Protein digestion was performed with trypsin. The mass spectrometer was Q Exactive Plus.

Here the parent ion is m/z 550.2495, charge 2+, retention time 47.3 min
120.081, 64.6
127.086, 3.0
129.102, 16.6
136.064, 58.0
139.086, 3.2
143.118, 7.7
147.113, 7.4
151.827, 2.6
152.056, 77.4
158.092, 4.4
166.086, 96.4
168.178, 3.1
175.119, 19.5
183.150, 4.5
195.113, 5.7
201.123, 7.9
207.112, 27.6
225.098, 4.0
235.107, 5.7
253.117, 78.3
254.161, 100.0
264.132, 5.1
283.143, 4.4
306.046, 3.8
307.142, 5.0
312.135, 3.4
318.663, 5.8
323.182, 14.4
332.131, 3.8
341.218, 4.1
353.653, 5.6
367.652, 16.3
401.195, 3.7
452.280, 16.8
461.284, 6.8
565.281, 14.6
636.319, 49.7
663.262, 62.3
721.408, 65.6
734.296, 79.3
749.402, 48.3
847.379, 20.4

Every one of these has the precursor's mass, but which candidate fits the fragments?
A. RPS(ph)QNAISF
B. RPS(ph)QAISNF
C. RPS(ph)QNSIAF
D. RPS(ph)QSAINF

Selected: A, RPS(ph)QNAISF. The matched b and y ions number 8 for A, 2 for B, 4 for C and 2 for D.

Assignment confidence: 99%
What each peak is:
120.081: F immonium
166.086: y1
201.123: internal IS
235.107: y2-H2O
253.117: y2
254.161: b2
283.143: b5-H3PO4²⁺
318.663: b6-H3PO4²⁺
323.182: b3-H3PO4
332.131: b5²⁺
367.652: b6²⁺
565.281: b5-H3PO4
636.319: b6-H3PO4
663.262: b5
734.296: b6
749.402: b7-H3PO4
847.379: b7